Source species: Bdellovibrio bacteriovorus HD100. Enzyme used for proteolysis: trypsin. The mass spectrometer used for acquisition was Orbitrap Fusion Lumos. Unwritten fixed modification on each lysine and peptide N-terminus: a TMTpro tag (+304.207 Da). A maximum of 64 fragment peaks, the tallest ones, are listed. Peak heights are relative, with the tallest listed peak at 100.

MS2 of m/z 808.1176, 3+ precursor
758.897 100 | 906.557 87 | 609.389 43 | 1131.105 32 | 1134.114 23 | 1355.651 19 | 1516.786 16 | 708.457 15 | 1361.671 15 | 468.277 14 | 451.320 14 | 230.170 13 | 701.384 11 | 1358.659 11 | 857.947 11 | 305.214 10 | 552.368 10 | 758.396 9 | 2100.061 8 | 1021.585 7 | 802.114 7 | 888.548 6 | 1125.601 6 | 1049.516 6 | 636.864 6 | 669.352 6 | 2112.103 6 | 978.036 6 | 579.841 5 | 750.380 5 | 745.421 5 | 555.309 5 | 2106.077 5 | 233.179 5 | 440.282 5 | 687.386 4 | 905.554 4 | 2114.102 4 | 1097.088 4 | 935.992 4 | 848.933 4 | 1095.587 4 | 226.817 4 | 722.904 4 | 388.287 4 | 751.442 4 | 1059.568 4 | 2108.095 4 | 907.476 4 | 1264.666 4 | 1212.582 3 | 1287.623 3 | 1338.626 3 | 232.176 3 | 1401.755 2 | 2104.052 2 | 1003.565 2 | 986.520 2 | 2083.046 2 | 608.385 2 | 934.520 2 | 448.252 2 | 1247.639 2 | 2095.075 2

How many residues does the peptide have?
Number of residues: 14.

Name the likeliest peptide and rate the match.
YSNGKNEDPTVGTK
Confidence: firm, 99%

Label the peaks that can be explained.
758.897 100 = b8++ | 906.557 87 = y6 | 609.389 43 = y3 | 1131.105 32 = unassigned | 1134.114 23 = unassigned | 1355.651 19 = unassigned | 1516.786 16 = b8 | 708.457 15 = y4 | 1361.671 15 = unassigned | 468.277 14 = b1 | 451.320 14 = y1 | 230.170 13 = unassigned | 701.384 11 = b7++ | 1358.659 11 = unassigned | 857.947 11 = b10++ | 305.214 10 = cleaved tag | 552.368 10 = y2 | 758.396 9 = unassigned | 2100.061 8 = unassigned | 1021.585 7 = y7 | 802.114 7 = precursor-H2O+++ | 888.548 6 = y6-H2O | 1125.601 6 = unassigned | 1049.516 6 = unassigned | 636.864 6 = b6++ | 669.352 6 = b3 | 2112.103 6 = unassigned | 978.036 6 = y13++ | 579.841 5 = b5++ | 750.380 5 = b8-NH3++ | 745.421 5 = unassigned | 555.309 5 = b2 | 2106.077 5 = unassigned | 233.179 5 = unassigned | 440.282 5 = a1 | 687.386 4 = unassigned | 905.554 4 = unassigned | 2114.102 4 = unassigned | 1097.088 4 = unassigned | 935.992 4 = b12++ | 848.933 4 = unassigned | 1095.587 4 = unassigned | 226.817 4 = unassigned | 722.904 4 = unassigned | 388.287 4 = unassigned | 751.442 4 = unassigned | 1059.568 4 = unassigned | 2108.095 4 = unassigned | 907.476 4 = b11++ | 1264.666 4 = y9 | 1212.582 3 = unassigned | 1287.623 3 = unassigned | 1338.626 3 = unassigned | 232.176 3 = unassigned | 1401.755 2 = b7 | 2104.052 2 = unassigned | 1003.565 2 = y7-H2O | 986.520 2 = b13++ | 2083.046 2 = unassigned | 608.385 2 = unassigned | 934.520 2 = y12++ | 448.252 2 = unassigned | 1247.639 2 = y9-NH3 | 2095.075 2 = unassigned